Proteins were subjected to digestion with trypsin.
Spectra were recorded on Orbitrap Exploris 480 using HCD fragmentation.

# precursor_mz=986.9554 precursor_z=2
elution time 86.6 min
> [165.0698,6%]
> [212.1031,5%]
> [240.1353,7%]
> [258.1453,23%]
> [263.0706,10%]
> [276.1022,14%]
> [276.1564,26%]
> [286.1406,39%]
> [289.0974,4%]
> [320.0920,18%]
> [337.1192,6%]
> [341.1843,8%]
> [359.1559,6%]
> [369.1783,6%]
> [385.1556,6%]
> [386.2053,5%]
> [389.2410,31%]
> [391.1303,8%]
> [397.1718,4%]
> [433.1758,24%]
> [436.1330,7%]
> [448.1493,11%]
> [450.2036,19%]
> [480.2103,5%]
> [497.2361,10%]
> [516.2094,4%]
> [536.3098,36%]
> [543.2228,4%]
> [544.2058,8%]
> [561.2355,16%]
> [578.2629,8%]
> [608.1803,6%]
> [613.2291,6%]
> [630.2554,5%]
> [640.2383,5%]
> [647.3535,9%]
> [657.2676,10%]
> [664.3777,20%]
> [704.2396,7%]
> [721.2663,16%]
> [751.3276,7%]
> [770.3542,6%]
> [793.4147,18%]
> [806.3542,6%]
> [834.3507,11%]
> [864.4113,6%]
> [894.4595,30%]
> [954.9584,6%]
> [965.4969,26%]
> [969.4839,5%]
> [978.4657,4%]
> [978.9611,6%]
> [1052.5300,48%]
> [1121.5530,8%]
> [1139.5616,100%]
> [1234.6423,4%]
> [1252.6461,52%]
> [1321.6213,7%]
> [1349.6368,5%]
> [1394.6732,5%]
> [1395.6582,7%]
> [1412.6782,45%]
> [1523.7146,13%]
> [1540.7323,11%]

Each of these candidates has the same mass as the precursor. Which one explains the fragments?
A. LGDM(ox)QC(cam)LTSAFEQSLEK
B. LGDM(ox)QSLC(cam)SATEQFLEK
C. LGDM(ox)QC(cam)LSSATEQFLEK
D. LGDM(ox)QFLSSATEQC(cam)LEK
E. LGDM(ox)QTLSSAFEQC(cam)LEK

LGDM(ox)QC(cam)LSSATEQFLEK, option C. The matched b and y ions number 11 for A, 13 for B, 16 for C, 8 for D and 7 for E.

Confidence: secure
Fragment ions: 276.1564 -> y2, 389.2410 -> y3, 536.3098 -> y4, 793.4147 -> y6, 894.4595 -> y7, 965.4969 -> y8, 1052.5300 -> y9, 1139.5616 -> y10, 1252.6461 -> y11, 1412.6782 -> y12, 1540.7323 -> y13, 286.1406 -> b3, 433.1758 -> b4, 561.2355 -> b5, 721.2663 -> b6, 834.3507 -> b7, 1121.5530 -> y10-H2O, 1234.6423 -> y11-H2O, 1394.6732 -> y12-H2O, 1395.6582 -> y12-NH3, 1523.7146 -> y13-NH3, 369.1783 -> b4-CH4SO, 497.2361 -> b5-CH4SO, 543.2228 -> b5-H2O, 544.2058 -> b5-NH3, 657.2676 -> b6-CH4SO, 704.2396 -> b6-NH3, 770.3542 -> b7-CH4SO, 258.1453 -> a3, 806.3542 -> a7, 954.9584 -> p-CH4SO^2, 263.0706 -> internal DM(ox), 276.1022 -> internal M(ox)Q, 289.0974 -> internal QC(cam), 320.0920 -> internal GDM(ox), 359.1559 -> internal TEQ, 391.1303 -> internal DM(ox)Q, 436.1330 -> internal M(ox)QC(cam), 448.1493 -> internal GDM(ox)Q